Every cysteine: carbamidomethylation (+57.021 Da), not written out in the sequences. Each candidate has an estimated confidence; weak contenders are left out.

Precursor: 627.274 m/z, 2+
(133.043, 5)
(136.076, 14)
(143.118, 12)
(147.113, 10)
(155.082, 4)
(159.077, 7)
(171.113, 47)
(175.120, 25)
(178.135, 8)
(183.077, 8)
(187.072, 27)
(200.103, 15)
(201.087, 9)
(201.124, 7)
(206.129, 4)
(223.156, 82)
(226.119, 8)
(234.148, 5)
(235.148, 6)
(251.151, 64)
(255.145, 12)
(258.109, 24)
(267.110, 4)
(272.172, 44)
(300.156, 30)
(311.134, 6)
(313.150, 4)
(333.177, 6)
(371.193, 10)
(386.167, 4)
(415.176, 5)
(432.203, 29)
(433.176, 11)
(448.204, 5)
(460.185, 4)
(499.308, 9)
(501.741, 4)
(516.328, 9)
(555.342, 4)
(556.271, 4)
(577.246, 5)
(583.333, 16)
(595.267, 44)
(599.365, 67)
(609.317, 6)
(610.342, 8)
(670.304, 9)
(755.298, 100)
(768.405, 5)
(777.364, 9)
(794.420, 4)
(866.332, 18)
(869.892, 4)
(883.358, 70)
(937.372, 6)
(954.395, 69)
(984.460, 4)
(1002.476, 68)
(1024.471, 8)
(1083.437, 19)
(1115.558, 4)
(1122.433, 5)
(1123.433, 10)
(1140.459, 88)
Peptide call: IGEAQCYCPR 99%
Modified residues: only the fixed ones | Backbone bonds with an ion: 9 of 9 | Protein: Dumpy (692894, A0A8R2QU45) | Position in protein: 3427-3436 | Taxon: Bombyx mori
Fragment assignments: y1 at 175.12; y2 at 272.17; y3 at 432.20; y4 at 595.27; y5 at 755.30; y6 at 883.36; y7 at 954.40; y8 at 1083.44; y9 at 1140.46; b2 at 171.11; b3 at 300.16; b4 at 371.19; y2-NH3 at 255.15; y3-NH3 at 415.18; y6-NH3 at 866.33; y7-NH3 at 937.37; y9-NH3 at 1123.43; a2 at 143.12; int. GE-CO at 159.08; int. EA-H2O at 183.08; int. GE at 187.07; int. AQ at 200.10; int. EA at 201.09; int. GEA at 258.11; int. GEAQ at 386.17; imm. C(cam) at 133.04; imm. Y at 136.08
Likely also present: HLPQSLEDGEK, charge 2, m/z 626.81; its peaks: y1 at 147.11; b2 at 251.15; y3 at 333.18; y4 at 448.20; y5 at 577.25; y7 at 777.36; y9 at 1002.48; y10 at 1115.56

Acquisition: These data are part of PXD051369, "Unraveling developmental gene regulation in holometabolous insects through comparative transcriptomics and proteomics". The origin of the sample is Bombyx mori. Experimental condition: material: whole animal; time: pupa, day 3 post-pupation; stage: pupa. Proteins were cut into peptides with trypsin. These are HCD spectra acquired on Orbitrap Exploris 480.